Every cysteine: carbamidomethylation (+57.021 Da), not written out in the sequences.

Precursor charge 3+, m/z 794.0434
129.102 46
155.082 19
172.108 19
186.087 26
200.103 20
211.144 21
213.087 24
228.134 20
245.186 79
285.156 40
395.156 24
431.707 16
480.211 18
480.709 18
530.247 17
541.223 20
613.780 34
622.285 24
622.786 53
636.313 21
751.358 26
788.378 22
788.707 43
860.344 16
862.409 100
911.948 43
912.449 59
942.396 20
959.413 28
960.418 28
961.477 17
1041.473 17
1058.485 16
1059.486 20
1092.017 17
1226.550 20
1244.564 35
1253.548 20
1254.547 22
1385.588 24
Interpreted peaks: y5 = 636.313; y7 = 862.409; y7^2 = 431.707; y10 = 1253.548; b2 = 200.103; y8-NH3^2 = 480.709; b5-H2O = 541.223; b7-H2O = 751.358; a2 = 172.108; y10+i = 1254.547
Top candidate: QAETEPIVKMFEDPETTRQM
Conf.: 0.60
Also possible: n/a

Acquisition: This sample is of Homo sapiens origin. Proteolysis: chymotrypsin. Instrument: Q Exactive (fragmentation by HCD).